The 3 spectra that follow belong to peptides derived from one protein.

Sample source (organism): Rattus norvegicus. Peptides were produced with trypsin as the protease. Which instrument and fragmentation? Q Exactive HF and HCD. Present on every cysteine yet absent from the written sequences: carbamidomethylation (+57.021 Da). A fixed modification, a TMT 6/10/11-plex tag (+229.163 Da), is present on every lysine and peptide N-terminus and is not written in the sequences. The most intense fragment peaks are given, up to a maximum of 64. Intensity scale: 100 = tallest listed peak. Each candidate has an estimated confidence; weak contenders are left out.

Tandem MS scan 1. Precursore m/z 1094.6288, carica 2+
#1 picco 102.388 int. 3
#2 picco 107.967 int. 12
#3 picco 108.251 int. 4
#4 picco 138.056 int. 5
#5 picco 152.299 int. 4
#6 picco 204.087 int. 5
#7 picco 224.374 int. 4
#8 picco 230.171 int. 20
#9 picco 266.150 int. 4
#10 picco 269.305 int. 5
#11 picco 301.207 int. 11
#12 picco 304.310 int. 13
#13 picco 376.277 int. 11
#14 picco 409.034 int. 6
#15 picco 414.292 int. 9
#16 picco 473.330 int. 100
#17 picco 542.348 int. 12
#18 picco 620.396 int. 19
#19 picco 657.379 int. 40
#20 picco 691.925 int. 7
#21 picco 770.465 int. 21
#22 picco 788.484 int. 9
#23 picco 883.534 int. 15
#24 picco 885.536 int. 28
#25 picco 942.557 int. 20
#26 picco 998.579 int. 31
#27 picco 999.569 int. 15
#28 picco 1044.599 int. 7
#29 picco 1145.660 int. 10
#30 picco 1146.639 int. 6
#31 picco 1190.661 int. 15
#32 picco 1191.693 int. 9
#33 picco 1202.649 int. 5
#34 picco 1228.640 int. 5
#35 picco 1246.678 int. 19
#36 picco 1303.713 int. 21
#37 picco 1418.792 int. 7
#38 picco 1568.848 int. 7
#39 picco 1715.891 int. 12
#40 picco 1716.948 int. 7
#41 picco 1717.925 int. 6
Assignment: ALQDILDFTGPPAFPK
Estimated confidence: almost certain
Lower-ranked matches: none
Annotated peaks: {"376.277": "y(1)", "473.330": "y(2)", "620.396": "y(3)", "788.484": "y(5)", "885.536": "y(6)", "942.557": "y(7)", "1190.661": "y(9)", "1418.792": "y(11)", "301.207": "b(1)", "414.292": "b(2)", "542.348": "b(3)", "657.379": "b(4)", "770.465": "b(5)", "883.534": "b(6)", "998.579": "b(7)", "1145.660": "b(8)", "1246.678": "b(9)", "1303.713": "b(10)", "1568.848": "b(13)", "1715.891": "b(14)", "266.150": "internal PPA", "230.171": "cleaved tag"}

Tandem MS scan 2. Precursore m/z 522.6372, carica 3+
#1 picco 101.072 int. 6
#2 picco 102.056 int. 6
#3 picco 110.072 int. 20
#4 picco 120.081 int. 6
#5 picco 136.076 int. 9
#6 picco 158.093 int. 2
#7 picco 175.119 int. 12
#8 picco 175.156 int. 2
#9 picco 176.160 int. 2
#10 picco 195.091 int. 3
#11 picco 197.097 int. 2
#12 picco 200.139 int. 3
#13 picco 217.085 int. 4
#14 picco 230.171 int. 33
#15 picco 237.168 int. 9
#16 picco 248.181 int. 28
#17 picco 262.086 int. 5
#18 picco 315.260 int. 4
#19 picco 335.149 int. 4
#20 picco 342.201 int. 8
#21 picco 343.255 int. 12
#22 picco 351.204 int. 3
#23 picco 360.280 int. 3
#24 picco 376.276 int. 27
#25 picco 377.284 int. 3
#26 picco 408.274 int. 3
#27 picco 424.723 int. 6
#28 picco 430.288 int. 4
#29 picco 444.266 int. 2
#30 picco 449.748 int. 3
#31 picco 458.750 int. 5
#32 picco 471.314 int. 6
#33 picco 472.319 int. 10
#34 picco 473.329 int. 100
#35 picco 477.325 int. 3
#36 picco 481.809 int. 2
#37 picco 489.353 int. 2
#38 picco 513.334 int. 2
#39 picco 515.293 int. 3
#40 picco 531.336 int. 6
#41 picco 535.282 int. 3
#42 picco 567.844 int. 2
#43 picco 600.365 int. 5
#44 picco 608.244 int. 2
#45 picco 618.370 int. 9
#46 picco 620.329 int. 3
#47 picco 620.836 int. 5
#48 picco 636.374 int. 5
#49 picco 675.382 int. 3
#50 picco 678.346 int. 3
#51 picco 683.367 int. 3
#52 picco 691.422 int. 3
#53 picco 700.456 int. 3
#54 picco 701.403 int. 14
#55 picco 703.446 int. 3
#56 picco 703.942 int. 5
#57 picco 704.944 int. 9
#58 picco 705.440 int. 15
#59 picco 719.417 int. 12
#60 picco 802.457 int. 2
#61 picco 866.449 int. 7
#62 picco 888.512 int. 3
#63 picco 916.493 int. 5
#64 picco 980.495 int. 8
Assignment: LSTSTM[Oxidation]NLPK
Estimated confidence: almost certain
Lower-ranked matches: none
Annotated peaks: {"376.276": "y(1)", "473.329": "y(2)", "237.168": "y(2)++", "700.456": "y(4)", "343.255": "b(1)", "430.288": "b(2)", "531.336": "b(3)", "618.370": "b(4)", "719.417": "b(5)", "866.449": "b(6)", "980.495": "b(7)", "701.403": "b(5)-H2O", "802.457": "b(6)-CH4SO", "916.493": "b(7)-CH4SO", "315.260": "a(1)", "691.422": "a(5)", "262.086": "internal M[Oxidation]N", "230.171": "cleaved tag"}

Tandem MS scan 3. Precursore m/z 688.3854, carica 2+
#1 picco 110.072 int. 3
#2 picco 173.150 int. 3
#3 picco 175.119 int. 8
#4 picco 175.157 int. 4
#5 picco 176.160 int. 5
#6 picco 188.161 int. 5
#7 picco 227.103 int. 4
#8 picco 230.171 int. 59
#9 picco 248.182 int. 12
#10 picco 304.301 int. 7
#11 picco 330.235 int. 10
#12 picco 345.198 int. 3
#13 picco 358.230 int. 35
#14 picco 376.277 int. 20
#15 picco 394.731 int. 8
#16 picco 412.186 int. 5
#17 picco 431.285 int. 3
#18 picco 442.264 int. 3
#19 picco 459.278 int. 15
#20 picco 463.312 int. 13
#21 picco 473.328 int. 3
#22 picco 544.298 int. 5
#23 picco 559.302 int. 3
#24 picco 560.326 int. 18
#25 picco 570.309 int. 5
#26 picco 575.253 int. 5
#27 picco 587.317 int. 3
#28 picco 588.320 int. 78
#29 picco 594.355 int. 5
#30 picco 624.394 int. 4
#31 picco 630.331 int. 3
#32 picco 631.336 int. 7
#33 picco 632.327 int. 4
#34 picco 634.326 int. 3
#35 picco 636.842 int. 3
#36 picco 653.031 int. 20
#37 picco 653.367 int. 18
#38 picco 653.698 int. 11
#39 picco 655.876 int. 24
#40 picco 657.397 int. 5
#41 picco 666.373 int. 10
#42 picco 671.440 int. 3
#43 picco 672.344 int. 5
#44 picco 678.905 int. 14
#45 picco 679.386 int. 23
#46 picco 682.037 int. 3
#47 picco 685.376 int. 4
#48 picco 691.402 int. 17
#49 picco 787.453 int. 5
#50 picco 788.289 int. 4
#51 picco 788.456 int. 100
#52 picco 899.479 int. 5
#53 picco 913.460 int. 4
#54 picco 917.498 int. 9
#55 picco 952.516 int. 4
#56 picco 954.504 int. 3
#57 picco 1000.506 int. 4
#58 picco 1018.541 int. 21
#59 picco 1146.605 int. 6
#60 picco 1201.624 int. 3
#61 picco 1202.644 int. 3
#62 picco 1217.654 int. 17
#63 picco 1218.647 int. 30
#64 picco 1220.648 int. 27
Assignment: QTEPPMSK
Estimated confidence: almost certain
Lower-ranked matches: none
Annotated peaks: {"376.277": "y(1)", "463.312": "y(2)", "594.355": "y(3)", "691.402": "y(4)", "788.456": "y(5)", "394.731": "y(5)++", "917.498": "y(6)", "1018.541": "y(7)", "358.230": "b(1)", "459.278": "b(2)", "588.320": "b(3)", "685.376": "b(4)", "913.460": "b(6)", "1000.506": "b(7)", "570.309": "b(3)-H2O", "330.235": "a(1)", "431.285": "a(2)", "560.326": "a(3)", "679.386": "precursor-H2O++", "227.103": "internal EP", "230.171": "cleaved tag"}

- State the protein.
  MAP7 domain-containing protein 2 (Map7d2, D4A4L4).

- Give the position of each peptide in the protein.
  LSTSTMNLPK (203-212), QTEPPMSK (213-220), ALQDILDFTGPPAFPK (716-731).

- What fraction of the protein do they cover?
  The coverage comes to 34 of 763 residues, or 4%.